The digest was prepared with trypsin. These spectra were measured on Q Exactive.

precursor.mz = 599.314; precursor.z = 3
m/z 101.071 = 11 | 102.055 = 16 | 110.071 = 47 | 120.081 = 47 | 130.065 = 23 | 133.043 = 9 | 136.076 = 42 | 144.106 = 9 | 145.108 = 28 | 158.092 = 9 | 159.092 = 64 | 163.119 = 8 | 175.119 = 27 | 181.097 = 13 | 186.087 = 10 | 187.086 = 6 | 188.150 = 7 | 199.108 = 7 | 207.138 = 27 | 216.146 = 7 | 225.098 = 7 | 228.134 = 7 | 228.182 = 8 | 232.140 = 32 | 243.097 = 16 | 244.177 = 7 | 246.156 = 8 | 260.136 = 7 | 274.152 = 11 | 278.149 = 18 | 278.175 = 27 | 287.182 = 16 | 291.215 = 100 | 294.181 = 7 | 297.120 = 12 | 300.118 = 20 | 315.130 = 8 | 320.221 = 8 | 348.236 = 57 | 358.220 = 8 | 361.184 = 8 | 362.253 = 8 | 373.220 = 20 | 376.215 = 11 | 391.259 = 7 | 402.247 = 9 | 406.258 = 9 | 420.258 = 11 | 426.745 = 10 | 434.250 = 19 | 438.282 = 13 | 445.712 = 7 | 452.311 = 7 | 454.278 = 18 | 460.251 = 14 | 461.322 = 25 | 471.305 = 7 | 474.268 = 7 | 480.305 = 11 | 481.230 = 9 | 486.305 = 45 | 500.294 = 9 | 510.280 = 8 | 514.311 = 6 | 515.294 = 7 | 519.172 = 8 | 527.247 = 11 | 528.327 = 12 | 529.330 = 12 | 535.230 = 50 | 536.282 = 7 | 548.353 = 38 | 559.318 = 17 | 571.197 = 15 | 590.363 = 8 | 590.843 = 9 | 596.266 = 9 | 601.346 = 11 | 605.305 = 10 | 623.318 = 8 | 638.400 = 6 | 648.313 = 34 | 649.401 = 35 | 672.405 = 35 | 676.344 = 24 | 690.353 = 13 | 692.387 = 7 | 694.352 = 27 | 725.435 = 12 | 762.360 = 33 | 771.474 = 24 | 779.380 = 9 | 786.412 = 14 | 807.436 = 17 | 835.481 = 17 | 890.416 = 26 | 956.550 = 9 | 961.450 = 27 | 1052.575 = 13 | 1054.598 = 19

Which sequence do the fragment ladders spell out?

Charge 3+ and m/z 599.314 put the neutral mass of the precursor at 1794.920 Da.

We read the y series from the C-terminus, starting from water plus a proton (19.018):
y1 291.215: +272.197 = K(+144.10)
y2 348.236: +57.021 = G
y3 461.322: +113.086 = L/I
y4 548.353: +87.031 = S
y5 649.401: +101.048 = T
y6 835.481: +186.080 = W
The whole peptide (MH+) lies 960.45 above the last y ion, matching a gap, not read here

b ions in order from the N-terminus, measured from a proton (1.007):
b? 535.230: +534.223 = a gap, not read here
b? 648.313: +113.083 = L/I
b? 762.360: +114.047 = N
b? 890.416: +128.056 = Q
b? 961.450: +71.034 = A

Together the steps give [gap 534.223]LNQAWTSLGK[iTRAQ4plex], with each open stretch written as its mass. Mass does not tell L from I, so L stands for either.

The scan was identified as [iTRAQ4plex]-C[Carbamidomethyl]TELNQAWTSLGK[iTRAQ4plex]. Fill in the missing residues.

Gap 534.223 -> [iTRAQ4plex]-C[Carbamidomethyl]TE (534.223)
The peptide's calculated mass is 1794.918 Da.

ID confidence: almost certain
Peak annotations: y1 291.215, y2 348.236, y3 461.322, y4 548.353, y5 649.401, y6 835.481, b3 535.230, b4 648.313, b5 762.360, b6 890.416, b7 961.450, immonium Q 101.071, immonium E 102.055, immonium C(cam) 133.043, immonium W 159.092, intact tag 145.108